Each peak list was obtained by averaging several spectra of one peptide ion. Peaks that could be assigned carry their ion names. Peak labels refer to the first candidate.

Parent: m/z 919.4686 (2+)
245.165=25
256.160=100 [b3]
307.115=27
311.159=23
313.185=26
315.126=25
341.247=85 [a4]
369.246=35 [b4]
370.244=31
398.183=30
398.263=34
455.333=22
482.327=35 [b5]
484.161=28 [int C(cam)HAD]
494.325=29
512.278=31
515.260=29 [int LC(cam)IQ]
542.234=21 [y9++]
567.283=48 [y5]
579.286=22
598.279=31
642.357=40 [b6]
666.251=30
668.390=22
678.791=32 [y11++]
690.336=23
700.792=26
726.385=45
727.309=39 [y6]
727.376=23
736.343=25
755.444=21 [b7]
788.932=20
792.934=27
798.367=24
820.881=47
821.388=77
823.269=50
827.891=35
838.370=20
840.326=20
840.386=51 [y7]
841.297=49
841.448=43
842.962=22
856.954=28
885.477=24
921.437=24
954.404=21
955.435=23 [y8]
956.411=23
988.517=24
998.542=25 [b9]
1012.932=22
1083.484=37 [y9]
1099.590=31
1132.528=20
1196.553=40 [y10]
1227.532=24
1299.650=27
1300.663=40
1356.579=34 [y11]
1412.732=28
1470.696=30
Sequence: LAAILC(cam)IQDIC(cam)HADPK
How sure: 99%
Theoretical neutral mass: 1836.9226 Da
Backbone bonds with an ion: 9 of 15
Residues the ladder does not order: L1-A3, H12-K16

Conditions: Sampled organism(s): Zea mays. Fragmented by CID.